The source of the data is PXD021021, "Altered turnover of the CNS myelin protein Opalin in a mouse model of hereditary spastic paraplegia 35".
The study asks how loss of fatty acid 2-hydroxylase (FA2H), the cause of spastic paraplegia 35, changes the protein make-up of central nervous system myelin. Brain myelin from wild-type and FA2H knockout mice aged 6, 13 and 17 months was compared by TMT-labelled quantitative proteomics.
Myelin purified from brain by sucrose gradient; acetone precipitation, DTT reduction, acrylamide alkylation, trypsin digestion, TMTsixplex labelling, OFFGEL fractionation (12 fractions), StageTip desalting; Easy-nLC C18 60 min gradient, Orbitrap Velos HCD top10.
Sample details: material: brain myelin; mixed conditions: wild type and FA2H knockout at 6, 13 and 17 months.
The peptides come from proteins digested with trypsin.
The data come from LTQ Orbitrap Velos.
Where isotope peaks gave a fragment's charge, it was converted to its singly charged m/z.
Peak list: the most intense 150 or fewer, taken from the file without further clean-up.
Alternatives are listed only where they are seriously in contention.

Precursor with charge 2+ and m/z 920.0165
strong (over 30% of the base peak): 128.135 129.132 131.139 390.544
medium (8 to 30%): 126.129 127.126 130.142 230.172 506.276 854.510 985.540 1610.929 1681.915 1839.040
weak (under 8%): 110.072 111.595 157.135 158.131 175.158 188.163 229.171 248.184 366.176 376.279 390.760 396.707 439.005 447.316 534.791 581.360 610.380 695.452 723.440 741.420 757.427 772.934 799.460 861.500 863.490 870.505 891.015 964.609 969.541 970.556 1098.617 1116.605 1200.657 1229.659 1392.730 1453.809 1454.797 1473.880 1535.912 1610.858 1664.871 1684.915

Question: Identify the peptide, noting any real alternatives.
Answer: LDHK(tmt)FDLMYAK(tmt), near certain, 99%

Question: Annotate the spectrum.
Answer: H immonium = 110.072, tag reporter = 126.129, tag reporter = 127.126, tag reporter = 128.135, tag reporter = 129.132, tag reporter = 130.142, tag reporter = 131.139, whole tag = 230.172, b3 = 366.176, y1 = 376.279, y2 = 447.316, y3 = 610.380, b4 = 723.440, y4 = 741.420, int(DHK(tmt)F) = 757.427, y5 = 854.510, y10^2 = 863.490, b5 = 870.505, y6 = 969.541, b6 = 985.540, b7 = 1098.617, y7 = 1116.605, b8 = 1229.659, b9 = 1392.730, y8 = 1473.880, y9 = 1610.929, precursor = 1839.040

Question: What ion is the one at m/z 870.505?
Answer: That's b5 at m/z 870.505, in other words the first 5 residues (LDHKF), charge 1+.

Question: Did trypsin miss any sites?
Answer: 1 missed, following K4.